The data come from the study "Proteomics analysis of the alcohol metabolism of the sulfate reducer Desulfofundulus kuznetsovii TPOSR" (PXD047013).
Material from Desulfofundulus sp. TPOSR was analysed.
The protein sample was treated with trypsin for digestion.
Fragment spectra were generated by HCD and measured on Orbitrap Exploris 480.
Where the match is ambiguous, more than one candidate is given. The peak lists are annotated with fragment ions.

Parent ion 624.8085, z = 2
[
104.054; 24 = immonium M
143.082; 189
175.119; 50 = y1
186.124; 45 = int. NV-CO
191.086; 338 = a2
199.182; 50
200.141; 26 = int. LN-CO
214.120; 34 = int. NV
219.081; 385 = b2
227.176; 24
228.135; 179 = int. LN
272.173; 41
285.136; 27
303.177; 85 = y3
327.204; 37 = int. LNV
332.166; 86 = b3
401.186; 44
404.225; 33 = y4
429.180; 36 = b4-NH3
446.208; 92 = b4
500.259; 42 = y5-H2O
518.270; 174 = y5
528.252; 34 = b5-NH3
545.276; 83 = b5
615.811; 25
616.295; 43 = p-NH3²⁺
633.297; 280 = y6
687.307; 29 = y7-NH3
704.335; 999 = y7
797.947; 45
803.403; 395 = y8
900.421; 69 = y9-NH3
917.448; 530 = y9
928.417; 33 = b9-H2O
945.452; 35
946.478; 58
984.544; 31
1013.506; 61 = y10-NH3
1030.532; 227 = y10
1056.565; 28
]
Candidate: SMLNVADNTGAR - 0.99
Mods: none
Formula: C49H85N17O19S
Theoretical neutral mass: 1247.5928 Da
Precursor error: +7.7 ppm
Cleavages seen: 9 of 11
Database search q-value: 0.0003
Protein: Large ribosomal subunit protein uL14 (rplN, A0A1M6G8W2)
Location: 6-17
Peptide ends: one end was not made by the enzyme
Order not shown by the fragments: S1-M2, G10-A11